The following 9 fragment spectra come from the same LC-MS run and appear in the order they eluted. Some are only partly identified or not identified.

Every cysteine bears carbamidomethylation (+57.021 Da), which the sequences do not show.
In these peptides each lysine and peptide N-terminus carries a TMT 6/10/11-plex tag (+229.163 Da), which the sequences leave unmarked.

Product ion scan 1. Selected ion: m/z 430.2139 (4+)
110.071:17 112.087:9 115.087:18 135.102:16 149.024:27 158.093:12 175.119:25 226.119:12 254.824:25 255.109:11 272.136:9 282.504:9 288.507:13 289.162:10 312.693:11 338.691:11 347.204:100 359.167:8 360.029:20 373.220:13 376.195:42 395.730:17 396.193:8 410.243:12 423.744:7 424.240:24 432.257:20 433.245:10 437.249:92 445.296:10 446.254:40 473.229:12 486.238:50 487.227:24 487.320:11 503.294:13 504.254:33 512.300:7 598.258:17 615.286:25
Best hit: TRHS(ph)PTPQQSNR [99%]
Modifications: phosphorylation on S4
Matched intensity: 55%
Protein: Serine/arginine repetitive matrix protein 1 (SRRM1, Q8IYB3)
Explained peaks: [(110.07, "immonium H"), (112.09, "immonium R-17"), (158.09, "y1-17"), (175.12, "y1"), (226.12, "internal-PQ"), (272.14, "y2-17"), (289.16, "y2"), (312.69, "b3(2+)"), (347.20, "b4-98(2+)"), (359.17, "y3-17"), (376.20, "y3"), (395.73, "b5-98(2+)"), (396.19, "b4(2+)"), (446.25, "b6-98(2+)"), (486.24, "y4-18"), (487.23, "y4-17"), (487.32, "b2"), (504.25, "y4"), (615.29, "y5-17")]

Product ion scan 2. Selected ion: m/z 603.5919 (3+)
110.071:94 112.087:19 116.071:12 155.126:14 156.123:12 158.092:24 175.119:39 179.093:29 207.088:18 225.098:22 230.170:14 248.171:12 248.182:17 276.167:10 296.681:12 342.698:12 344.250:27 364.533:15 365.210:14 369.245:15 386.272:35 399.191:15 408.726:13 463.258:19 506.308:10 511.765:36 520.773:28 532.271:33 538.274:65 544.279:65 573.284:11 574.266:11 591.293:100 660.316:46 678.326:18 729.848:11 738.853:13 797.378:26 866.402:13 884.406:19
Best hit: RHS(ph)HSHS(ph)PMSTR [99%]
Modifications: phosphorylation on S3 and phosphorylation on S7
Matched intensity: 54%
Protein: Transformer-2 protein homolog beta (TRA2B, P62995)
Explained peaks: [(110.07, "immonium H"), (112.09, "immonium R-17"), (158.09, "y1-17"), (175.12, "y1"), (207.09, "internal-HS-18"), (225.10, "internal-HS"), (230.17, "cleaved tag"), (276.17, "y2"), (296.68, "b3-98(2+)"), (365.21, "b4-98(2+)"), (386.27, "b1"), (399.19, "y7-98(2+)"), (408.73, "b5-98(2+)"), (506.31, "b2-17"), (573.28, "y5-18"), (574.27, "y5-17"), (591.29, "y5"), (660.32, "y6-98"), (797.38, "y7-98"), (884.41, "y8-98")]

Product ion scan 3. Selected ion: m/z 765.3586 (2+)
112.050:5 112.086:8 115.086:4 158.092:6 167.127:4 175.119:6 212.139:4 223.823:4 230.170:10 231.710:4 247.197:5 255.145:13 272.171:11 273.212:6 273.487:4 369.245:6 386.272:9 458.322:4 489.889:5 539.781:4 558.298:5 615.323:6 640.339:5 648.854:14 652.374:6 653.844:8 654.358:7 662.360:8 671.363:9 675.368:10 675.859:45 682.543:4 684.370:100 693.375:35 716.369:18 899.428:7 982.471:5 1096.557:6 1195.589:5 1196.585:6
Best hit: RM(ox)NS(ph)TGGQTPR [95%]
Modifications: oxidation on M2 and phosphorylation on S4
Matched intensity: 23%
Protein: Protein IWS1 homolog (IWS1, Q96ST2)
Explained peaks: [(112.09, "immonium R-17"), (158.09, "y1-17"), (175.12, "y1"), (230.17, "cleaved tag"), (255.15, "y2-17"), (272.17, "y2"), (386.27, "b1"), (558.30, "y5"), (615.32, "y6"), (716.37, "y7"), (899.43, "y9-98")]

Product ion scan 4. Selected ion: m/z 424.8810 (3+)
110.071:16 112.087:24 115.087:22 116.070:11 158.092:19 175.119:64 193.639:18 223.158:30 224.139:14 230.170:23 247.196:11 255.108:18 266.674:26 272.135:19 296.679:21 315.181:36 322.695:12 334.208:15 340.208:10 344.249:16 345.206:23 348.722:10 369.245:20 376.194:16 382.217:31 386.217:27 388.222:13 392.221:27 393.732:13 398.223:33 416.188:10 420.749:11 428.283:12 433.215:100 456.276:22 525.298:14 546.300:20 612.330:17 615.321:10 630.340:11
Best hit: RSSS(ph)LGSNR [90%]; alternatively RSS(ph)SLGSNR [10%]
Modifications: phosphorylation on S4
Matched intensity: 47%
Protein: Zinc finger CCCH domain-containing protein 13 (ZC3H13, Q5T200)
Explained peaks under the best match: [(112.09, "immonium R-17"), (158.09, "y1-17"), (175.12, "y1"), (193.64, "b1(2+)"), (230.17, "cleaved tag"), (272.14, "y2-17"), (315.18, "b4-98(2+)"), (376.19, "y3"), (392.22, "p-98(3+)"), (416.19, "y4-17"), (433.22, "y4"), (456.28, "b2-17"), (546.30, "y5"), (615.32, "y6-98")]

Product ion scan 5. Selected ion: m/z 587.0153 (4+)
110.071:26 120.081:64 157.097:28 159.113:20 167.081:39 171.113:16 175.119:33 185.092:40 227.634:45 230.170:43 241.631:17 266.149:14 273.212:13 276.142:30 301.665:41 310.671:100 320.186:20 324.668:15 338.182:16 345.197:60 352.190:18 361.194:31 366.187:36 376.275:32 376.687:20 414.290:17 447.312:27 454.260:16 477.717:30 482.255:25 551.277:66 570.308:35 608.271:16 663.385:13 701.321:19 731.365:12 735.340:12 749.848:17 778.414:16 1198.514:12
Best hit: DHS(ph)PTPSVFNSDEERYR [98%]
Modifications: phosphorylation on S3
Matched intensity: 56%
Protein: Pre-mRNA 3'-end-processing factor FIP1 (FIP1L1, Q6UN15)
Explained peaks: [(110.07, "immonium H"), (120.08, "immonium F"), (157.10, "internal-PS-28"), (167.08, "internal-PS-18"), (175.12, "y1"), (185.09, "internal-PS"), (230.17, "cleaved tag"), (241.63, "b2(2+)"), (276.14, "b3-98(2+)"), (324.67, "b4-98(2+)"), (338.18, "y2"), (345.20, "b1"), (376.69, "y5(2+)"), (454.26, "a2"), (477.72, "y7(2+)"), (482.26, "b2"), (551.28, "b3-98"), (608.27, "y9(2+)"), (701.32, "y11(2+)"), (735.34, "y5-17"), (749.85, "y12(2+)"), (1198.51, "y9-17")]

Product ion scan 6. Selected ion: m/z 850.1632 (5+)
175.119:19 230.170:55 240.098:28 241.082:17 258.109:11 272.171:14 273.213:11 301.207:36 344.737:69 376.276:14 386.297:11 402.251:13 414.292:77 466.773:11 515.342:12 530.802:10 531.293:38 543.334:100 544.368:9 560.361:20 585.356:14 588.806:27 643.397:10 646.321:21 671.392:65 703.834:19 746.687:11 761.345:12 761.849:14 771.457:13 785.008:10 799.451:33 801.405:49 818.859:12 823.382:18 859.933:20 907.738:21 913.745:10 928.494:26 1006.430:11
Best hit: ALEQQEAES(ph)DS(ph)SDTEEKDDDDDDEEDVGKR [20%]; alternatively ALEQQEAES(ph)DSS(ph)DTEEKDDDDDDEEDVGKR [20%]; alternatively ALEQQEAESDS(ph)S(ph)DTEEKDDDDDDEEDVGKR [20%]; alternatively ALEQQEAES(ph)DSSDT(ph)EEKDDDDDDEEDVGKR [15%]
Explained peaks under the best match: [(175.12, "y1"), (230.17, "cleaved tag"), (240.10, "internal-EQ-18"), (258.11, "internal-EQ"), (273.21, "a1"), (301.21, "b1"), (344.74, "y4(2+)"), (386.30, "a2"), (402.25, "y5(2+)"), (414.29, "b2"), (466.77, "y6(2+)"), (515.34, "a3"), (531.29, "y7(2+)"), (543.33, "b3"), (588.81, "y8(2+)"), (643.40, "a4"), (646.32, "y9(2+)"), (671.39, "b4"), (703.83, "y10(2+)"), (746.69, "y15(3+)"), (761.35, "y11(2+)"), (761.85, "y11(2+) M+1"), (771.46, "a5"), (799.45, "b5"), (818.86, "y12(2+)"), (823.38, "y17(3+)"), (928.49, "b6")]

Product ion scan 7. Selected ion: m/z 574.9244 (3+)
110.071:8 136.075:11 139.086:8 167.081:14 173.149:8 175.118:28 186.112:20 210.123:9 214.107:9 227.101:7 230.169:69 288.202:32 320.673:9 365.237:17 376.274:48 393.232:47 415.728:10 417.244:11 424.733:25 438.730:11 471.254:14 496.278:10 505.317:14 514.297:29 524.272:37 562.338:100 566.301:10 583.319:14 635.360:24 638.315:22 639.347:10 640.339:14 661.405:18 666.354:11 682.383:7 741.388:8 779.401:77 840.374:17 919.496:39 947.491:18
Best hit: YMNSDTTS(ph)PELR [95%]
Modifications: phosphorylation on S8
Matched intensity: 38%
Protein: Paired amphipathic helix protein Sin3a (SIN3A, Q96ST3)
Explained peaks: [(136.08, "immonium Y"), (175.12, "y1"), (230.17, "cleaved tag"), (288.20, "y2"), (365.24, "a1"), (393.23, "b1"), (417.24, "y3"), (496.28, "a2"), (514.30, "y4"), (524.27, "b2"), (583.32, "y5-98"), (638.32, "b3"), (840.37, "b5")]

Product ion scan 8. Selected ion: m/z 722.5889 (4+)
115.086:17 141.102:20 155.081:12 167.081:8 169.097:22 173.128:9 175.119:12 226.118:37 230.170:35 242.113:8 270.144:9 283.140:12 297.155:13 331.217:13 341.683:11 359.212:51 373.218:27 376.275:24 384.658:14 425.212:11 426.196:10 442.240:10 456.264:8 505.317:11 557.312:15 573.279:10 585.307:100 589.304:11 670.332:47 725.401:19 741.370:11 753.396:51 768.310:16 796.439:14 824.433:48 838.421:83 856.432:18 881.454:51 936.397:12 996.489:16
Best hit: EPEPAAGPQAEESATVSAPAPMS(ph)PTR [99%]
Modifications: phosphorylation on S23
Matched intensity: 85%
Protein: Sodium channel modifier 1 (SCNM1, Q9BWG6)
Explained peaks: [(141.10, "internal-PA-28"), (155.08, "internal-GP"), (169.10, "internal-PA"), (175.12, "y1"), (226.12, "internal-PQ"), (230.17, "cleaved tag"), (283.14, "internal-GPQ"), (297.16, "internal-PQA"), (331.22, "a1"), (359.21, "b1"), (373.22, "y3"), (384.66, "y6(2+)"), (426.20, "internal-PQAE"), (442.24, "y4-98"), (456.26, "b2"), (557.31, "a3"), (573.28, "y5-98"), (585.31, "b3"), (670.33, "y6-98"), (725.40, "a5"), (741.37, "y7-98"), (753.40, "b5"), (768.31, "y6"), (796.44, "a6"), (824.43, "b6"), (838.42, "y8-98"), (881.45, "b7"), (936.40, "y8"), (996.49, "y10-98")]

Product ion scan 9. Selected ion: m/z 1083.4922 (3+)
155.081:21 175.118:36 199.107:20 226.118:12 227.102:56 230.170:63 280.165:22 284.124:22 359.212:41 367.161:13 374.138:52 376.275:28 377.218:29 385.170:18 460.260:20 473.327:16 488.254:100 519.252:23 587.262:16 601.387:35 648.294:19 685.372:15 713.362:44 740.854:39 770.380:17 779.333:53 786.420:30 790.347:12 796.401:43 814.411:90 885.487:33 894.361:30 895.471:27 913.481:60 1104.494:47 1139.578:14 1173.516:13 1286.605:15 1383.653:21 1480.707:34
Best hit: EEPQTVPEM(ox)PGETPPLS(ph)PIDMESQER [99%]
Modifications: oxidation on M9 and phosphorylation on S17
Matched intensity: 87%
Protein: Transcription factor Jun (JUN, P05412)
Explained peaks: [(155.08, "internal-PG"), (175.12, "y1"), (199.11, "internal-TP"), (226.12, "internal-PQ"), (227.10, "internal-EP"), (230.17, "cleaved tag"), (284.12, "internal-PGE"), (359.21, "b1"), (374.14, "internal-PEM(ox)"), (385.17, "internal-PGET"), (460.26, "a2"), (488.25, "b2"), (519.25, "y4"), (587.26, "y10-98(2+)"), (648.29, "y5"), (685.37, "a4"), (713.36, "b4"), (740.85, "y13-98(2+)"), (779.33, "y6"), (786.42, "a5"), (796.40, "b5-18"), (814.41, "b5"), (885.49, "a6"), (894.36, "y7"), (895.47, "b6-18"), (913.48, "b6"), (1104.49, "y9"), (1139.58, "b8"), (1173.52, "y10-98"), (1286.61, "b9"), (1383.65, "b10"), (1480.71, "y13-98")]

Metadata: Source species: Homo sapiens. Four biliary tract cancer cell lines were treated with the LAT1-specific inhibitor JPH203 to examine changes in protein expression and phosphorylation signalling. Treated and control samples of each cell line were labelled with tandem mass tags and analysed as whole proteome and as IMAC-enriched phosphoproteome, each labelled set split into several fractions. Recorded for this sample: strain: HuCCT1; material: biliary tract cancer cells; extract: IMAC phosphopeptide enrichment. Protease used: trypsin. Run on Q Exactive.